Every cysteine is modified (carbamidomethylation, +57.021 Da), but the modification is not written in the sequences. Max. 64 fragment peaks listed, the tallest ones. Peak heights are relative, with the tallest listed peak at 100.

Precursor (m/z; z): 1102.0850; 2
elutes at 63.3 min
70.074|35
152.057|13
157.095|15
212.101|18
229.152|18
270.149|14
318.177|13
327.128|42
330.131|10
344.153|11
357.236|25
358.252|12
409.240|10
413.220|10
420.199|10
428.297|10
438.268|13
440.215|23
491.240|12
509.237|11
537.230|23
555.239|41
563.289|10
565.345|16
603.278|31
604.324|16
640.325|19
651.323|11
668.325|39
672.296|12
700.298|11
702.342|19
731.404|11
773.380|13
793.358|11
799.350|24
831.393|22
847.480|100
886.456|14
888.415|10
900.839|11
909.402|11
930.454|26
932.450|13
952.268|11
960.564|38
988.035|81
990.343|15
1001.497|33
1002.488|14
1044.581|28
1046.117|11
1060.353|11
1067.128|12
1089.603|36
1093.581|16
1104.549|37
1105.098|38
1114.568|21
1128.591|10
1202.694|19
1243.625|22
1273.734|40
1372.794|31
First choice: DLPNDIYVAIEIPANHAPIK
Probability correct: 99%
Monoisotopic mass: 2202.1685 Da; Source protein: Inorganic pyrophosphatase (ppa, A0ABR6VDP0); Measured neutral mass: 2202.155 Da; Residues the ladder does not order: P3-N4, P13-N15, H16-K20
Marked peaks: 847.480 y8+, 988.035 y18++, 327.128 int(PND), 555.239 b5+, 1273.734 y12+, 668.325 b6+, 960.564 y9+, 1089.603 y10+, 1001.497 b9+, 603.278 int(PNDIY), 1372.794 y13+, 1044.581 y19++, 930.454 b8+, 537.230 b5-H2O+, 440.215 b4+, 1243.625 b11+, 831.393 b7+, 1114.568 b10+, 1202.694 y11+, 702.342 int(PNDIYV), 212.101 int(PN), 1093.581 precursor-NH3++, 565.345 y5+, 491.240 int(PANHA), 420.199 int(PANH)

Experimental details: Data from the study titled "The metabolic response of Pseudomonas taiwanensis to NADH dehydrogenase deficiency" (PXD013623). Species of origin: Pseudomonas taiwanensis. Sample details: strain: VLB120; material: cells. The proteins were cleaved with trypsin. Spectra were acquired on 6550 iFunnel Q-TOF LC/MS.